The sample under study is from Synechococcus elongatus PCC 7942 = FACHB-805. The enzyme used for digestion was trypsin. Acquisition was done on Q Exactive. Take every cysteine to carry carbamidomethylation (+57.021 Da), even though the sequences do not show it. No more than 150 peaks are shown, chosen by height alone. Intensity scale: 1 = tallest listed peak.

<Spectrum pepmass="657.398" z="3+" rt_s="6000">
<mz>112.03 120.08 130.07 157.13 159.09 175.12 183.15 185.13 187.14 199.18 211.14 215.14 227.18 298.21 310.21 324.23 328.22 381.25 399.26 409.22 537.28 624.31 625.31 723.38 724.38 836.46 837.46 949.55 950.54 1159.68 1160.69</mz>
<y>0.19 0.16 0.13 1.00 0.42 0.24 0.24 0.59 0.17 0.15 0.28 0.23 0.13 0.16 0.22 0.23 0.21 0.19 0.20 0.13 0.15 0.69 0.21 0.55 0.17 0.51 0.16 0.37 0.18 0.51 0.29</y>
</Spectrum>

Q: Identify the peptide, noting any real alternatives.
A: AILTLLWPLLLVSQSFR
Match probability: 99%
Alternative assignments: -

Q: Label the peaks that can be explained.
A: 157.13 -> a2; 624.31 -> y5; 185.13 -> b2; 723.38 -> y6; 836.46 -> y7; 1159.68 -> y10; 159.09 -> immonium W; 949.55 -> y8; 1160.69 -> y10 iso1; 211.14 -> PL internal; 175.12 -> y1; 183.15 -> PL-CO internal; 324.23 -> PLL internal; 215.14 -> LT internal; 310.21 -> ILT-H2O internal; 625.31 -> y5 iso1; 328.22 -> ILT internal; 399.26 -> b4; 381.25 -> b4-H2O; 950.54 -> y8 iso1; 187.14 -> LT-CO internal; 724.38 -> y6 iso1; 120.08 -> immonium F; 837.46 -> y7 iso1; 298.21 -> b3; 199.18 -> IL-CO internal; 537.28 -> y4; 227.18 -> IL internal; 409.22 -> y3

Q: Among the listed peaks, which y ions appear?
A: y1, y3, y4, y5, y6, y7, y8 and y10.

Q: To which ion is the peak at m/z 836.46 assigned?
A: m/z 836.46 is due to y7, that is, the last 7 residues (LVSQSFR), charge 1+.